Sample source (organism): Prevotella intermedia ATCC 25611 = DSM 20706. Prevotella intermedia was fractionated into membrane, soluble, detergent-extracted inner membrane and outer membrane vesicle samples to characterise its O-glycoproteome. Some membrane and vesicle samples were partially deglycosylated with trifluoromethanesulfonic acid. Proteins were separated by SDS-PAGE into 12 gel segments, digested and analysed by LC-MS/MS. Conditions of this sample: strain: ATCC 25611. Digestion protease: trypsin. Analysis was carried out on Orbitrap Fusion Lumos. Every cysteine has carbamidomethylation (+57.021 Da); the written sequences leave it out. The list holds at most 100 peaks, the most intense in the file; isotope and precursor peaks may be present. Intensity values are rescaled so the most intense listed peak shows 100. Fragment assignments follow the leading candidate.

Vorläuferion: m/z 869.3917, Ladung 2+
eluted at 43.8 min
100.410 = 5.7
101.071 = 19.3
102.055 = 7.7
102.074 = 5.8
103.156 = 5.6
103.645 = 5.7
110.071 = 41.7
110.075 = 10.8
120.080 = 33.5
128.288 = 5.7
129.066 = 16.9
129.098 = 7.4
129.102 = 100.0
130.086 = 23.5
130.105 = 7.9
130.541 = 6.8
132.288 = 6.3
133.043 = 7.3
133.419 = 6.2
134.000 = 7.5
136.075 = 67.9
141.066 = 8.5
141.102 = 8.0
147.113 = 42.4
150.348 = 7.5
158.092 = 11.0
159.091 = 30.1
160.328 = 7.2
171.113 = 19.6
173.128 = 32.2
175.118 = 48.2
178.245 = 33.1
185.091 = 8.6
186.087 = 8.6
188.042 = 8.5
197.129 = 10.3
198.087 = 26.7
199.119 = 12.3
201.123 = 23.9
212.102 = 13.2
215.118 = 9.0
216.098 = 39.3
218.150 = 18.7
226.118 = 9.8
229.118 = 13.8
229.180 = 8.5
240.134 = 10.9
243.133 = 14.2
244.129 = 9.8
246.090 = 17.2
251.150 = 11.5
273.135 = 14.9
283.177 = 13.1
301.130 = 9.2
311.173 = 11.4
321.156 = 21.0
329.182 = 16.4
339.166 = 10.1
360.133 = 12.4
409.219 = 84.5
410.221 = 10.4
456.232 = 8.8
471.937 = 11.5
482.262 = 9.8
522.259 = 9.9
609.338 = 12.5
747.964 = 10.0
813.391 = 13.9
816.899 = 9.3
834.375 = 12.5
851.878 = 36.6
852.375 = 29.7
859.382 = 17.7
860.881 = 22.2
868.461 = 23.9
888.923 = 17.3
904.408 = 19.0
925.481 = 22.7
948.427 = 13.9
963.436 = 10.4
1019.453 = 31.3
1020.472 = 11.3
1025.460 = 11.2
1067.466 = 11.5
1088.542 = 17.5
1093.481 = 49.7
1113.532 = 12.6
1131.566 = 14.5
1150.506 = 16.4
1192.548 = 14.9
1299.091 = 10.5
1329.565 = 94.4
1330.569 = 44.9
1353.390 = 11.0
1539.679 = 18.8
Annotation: 175.118 y1 +R, 409.219 y3 +AY, 834.375 y6 +YFD, 948.427 y7 +N, 1019.453 y8 +A, 1150.506 y9 +M, 1539.679 y12 +FQN, 199.119 b1 +[+42.0106]-R, 904.408 b7, 1067.466 b8 +Y, 1329.565 b10 +FD, 158.092 y1-NH3, 321.156 y2-NH3, 456.232 b3-H2O, 860.881 precursor-NH3 2+, 101.071 imm. Q, 120.080 imm. F, 136.075 imm. Y, 410.221 y3 isotope, 1330.569 b10 isotope
Top hit: [+42.0106]-RFQNMANYFDAYR (0.90)
Mods: acetylation on the N-terminus
Calculated mass: 1736.7729 Da
Bond coverage: 8 of 12
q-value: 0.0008